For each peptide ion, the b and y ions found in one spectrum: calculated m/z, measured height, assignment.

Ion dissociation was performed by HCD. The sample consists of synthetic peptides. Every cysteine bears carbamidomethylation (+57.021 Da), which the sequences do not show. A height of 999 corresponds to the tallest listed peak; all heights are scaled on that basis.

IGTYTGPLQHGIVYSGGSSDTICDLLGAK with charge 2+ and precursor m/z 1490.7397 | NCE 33
147.113 217 y1
275.171 999 y3
388.255 579 y4
501.340 280 y5
776.397 787 y7
1068.547 288 b10
1238.653 638 b12
1500.785 316 b14
1643.758 323 y16

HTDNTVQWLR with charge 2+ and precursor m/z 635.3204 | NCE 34
175.119 405 y1
239.114 398 b2
288.203 62 y2
354.141 60 b3
468.184 22 b4
474.282 90 y3
569.231 22 b5
602.341 133 y4
668.300 24 b6
701.409 125 y5
796.358 68 b7
802.457 121 y6
916.500 456 y7
982.438 18 b8
1031.527 798 y8
1095.522 13 b9
1132.575 999 y9

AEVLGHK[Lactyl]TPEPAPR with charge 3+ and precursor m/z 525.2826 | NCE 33
175.119 63 y1
201.087 487 b2
220.634 79 y4^2+
272.172 73 y2
300.155 178 b3
333.682 55 y6^2+
343.209 39 y3
384.206 5 y7^2+
404.222 7 b7^2+
413.239 11 b4
440.262 999 y4
454.745 11 b8^2+
503.272 5 b9^2+
552.793 112 y9^2+
569.304 47 y5
581.304 96 y10^2+
607.320 12 b6
637.846 116 y11^2+
666.357 501 y6
687.380 153 y12^2+
751.902 26 y13^2+
767.405 215 y7
807.436 66 b7
908.484 101 b8
967.521 166 y8
1104.580 14 y9
1134.579 11 b10
1161.601 43 y10

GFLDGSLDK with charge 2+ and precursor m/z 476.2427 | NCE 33
147.113 214 y1
205.097 457 b2
262.140 467 y2
318.181 20 b3
374.198 11 y7^2+
375.224 169 y3
462.256 108 y4
519.277 692 y5
634.304 999 y6
747.388 886 y7

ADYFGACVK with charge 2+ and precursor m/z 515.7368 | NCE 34
147.113 585 y1
187.071 345 b2
246.181 142 y2
350.135 135 b3
406.212 187 y3
477.249 102 y4
534.270 999 y5
681.339 862 y6
844.402 272 y7
959.429 69 y8

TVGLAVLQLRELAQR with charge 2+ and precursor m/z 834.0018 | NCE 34
175.119 520 y1
201.123 122 b2
258.145 135 b3
371.229 93 b4
442.266 999 b5
443.267 808 y7^2+
541.334 400 b6
654.419 112 b7

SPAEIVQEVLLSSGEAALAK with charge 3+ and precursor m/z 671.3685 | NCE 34
147.113 114 y1
185.092 63 b2
218.150 110 y2
256.129 41 b3
331.234 142 y3
385.172 195 b4
402.271 101 y4
473.308 128 y5
498.256 255 b5
597.324 251 b6
602.351 53 y6
659.372 324 y7
725.383 232 b7
746.404 441 y8
833.436 999 y9
854.425 816 b8
946.520 440 y10
953.494 483 b9
1059.604 175 y11
1066.578 144 b10

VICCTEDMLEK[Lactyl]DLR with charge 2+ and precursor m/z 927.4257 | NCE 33
175.119 552 y1
213.160 286 b2
288.203 868 y2
403.230 267 y3
603.346 390 y4
732.389 518 y5
845.473 508 y6
976.513 618 y7
1091.540 773 y8
1220.583 622 y9
1321.630 999 y10